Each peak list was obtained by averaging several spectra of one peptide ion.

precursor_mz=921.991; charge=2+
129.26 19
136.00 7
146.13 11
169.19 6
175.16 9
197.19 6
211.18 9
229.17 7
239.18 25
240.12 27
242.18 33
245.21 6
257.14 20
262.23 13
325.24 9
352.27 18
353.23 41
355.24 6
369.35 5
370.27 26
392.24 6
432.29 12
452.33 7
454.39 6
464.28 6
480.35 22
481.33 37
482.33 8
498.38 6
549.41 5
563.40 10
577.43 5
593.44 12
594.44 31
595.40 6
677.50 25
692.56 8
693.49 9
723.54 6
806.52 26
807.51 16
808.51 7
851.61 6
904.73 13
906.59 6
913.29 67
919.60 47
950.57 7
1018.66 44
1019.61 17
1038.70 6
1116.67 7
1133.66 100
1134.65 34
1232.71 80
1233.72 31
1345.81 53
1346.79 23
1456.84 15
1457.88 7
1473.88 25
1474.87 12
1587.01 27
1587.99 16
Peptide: QQLQLVDVLENMGISR
Estimated confidence: 0.99
Modified residues: none
Chemical formula: C78H135N23O26S
Protein match: Acyclic sesquiterpene synthase (TPS1, Q84ZW8)
Protein positions: 76-91
Organism: Zea mays
Ion assignments:
129.26 19 ?
136.00 7 ?
146.13 11 ?
169.19 6 ?
175.16 9 y1
197.19 6 ?
211.18 9 ?
229.17 7 a2
239.18 25 b2-H2O
240.12 27 b2-NH3
242.18 33 ?
245.21 6 y2-NH3
257.14 20 b2
262.23 13 y2
325.24 9 ?
352.27 18 b3-H2O
353.23 41 b3-NH3
355.24 6 ?
369.35 5 ?
370.27 26 b3
392.24 6 ?
432.29 12 y4
452.33 7 ?
454.39 6 ?
464.28 6 ?
480.35 22 b4-H2O
481.33 37 b4-NH3
482.33 8 b4-NH3 13C
498.38 6 b4
549.41 5 ?
563.40 10 y5
577.43 5 ?
593.44 12 b5-H2O
594.44 31 b5-NH3
595.40 6 b5-NH3 13C
677.50 25 y6
692.56 8 b6-H2O
693.49 9 b6-NH3
723.54 6 ?
806.52 26 y7
807.51 16 ?
808.51 7 ?
851.61 6 ?
904.73 13 ?
906.59 6 b8-H2O
913.29 67 p-H2O^2+
919.60 47 y8
950.57 7 ?
1018.66 44 y9
1019.61 17 y9 13C
1038.70 6 ?
1116.67 7 y10-NH3
1133.66 100 y10
1134.65 34 y10 13C
1232.71 80 y11
1233.72 31 y11 13C
1345.81 53 y12
1346.79 23 y12 13C
1456.84 15 y13-NH3
1457.88 7 y13-NH3 13C
1473.88 25 y13
1474.87 12 y13 13C
1587.01 27 y14
1587.99 16 y14 13C

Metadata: Sample: Zea mays. The spectra were recorded with HCD fragmentation. Fragment m/z values are accurate only to about 0.5.